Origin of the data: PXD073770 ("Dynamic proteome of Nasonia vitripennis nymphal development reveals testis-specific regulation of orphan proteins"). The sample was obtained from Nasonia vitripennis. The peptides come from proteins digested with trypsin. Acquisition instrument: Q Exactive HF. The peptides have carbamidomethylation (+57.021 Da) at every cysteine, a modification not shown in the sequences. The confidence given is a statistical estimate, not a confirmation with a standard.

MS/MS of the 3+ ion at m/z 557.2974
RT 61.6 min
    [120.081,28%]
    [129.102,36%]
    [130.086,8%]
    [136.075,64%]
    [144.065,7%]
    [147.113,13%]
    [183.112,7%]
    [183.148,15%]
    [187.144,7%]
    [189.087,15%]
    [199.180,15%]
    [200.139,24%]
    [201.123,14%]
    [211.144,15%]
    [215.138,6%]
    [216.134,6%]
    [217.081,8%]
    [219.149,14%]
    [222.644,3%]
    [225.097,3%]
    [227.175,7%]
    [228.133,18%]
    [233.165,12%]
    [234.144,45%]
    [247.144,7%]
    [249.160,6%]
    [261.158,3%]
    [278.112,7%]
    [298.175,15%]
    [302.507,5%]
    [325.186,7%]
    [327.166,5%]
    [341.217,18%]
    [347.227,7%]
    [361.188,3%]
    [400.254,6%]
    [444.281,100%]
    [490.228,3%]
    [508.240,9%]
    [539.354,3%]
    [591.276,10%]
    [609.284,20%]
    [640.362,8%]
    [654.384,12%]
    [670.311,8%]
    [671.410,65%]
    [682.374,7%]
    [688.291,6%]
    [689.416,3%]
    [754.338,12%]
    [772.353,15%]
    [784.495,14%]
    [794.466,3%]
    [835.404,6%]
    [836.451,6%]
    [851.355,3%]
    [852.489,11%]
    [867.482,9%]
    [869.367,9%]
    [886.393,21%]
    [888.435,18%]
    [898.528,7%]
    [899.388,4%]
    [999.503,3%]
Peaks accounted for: y1 147.113, y2 234.144, y3 347.227, y4 444.281, y4++ 222.644, y6 671.410, y7 784.495, y8 898.528, b2 217.081, b4 508.240, b5 609.284, b6 772.353, b7 886.393, y1-H2O 129.102, y1-NH3 130.086, y2-H2O 216.134, y5-H2O 539.354, y6-NH3 654.384, b3-H2O 327.166, b4-H2O 490.228, b5-H2O 591.276, b6-H2O 754.338, b7-NH3 869.367, a2 189.087, int. IS-H2O 183.112, int. LP-CO 183.148, int. NI-CO 200.139, int. IS 201.123, int. LP 211.144, int. NI 228.133, int. YN 278.112, int. PIS 298.175, int. NLP 325.186, int. INL 341.217, imm(Y) 136.075
Best hit: DTKYTYNINLPISK (0.99)
Mods: none
Monoisotopic mass: 1668.8723 Da
Precursor mass error: -1.1 ppm
Matched intensity: 74%
Cleavages seen: 10 of 13
Protein: MD-2-related lipid-recognition domain-containing protein (A0A7M7TA07)
Residues: 115-128
Neutral mass: 1668.870 Da
Order not fixed by the main ion series: D1-T2, K3-Y4, N9-L10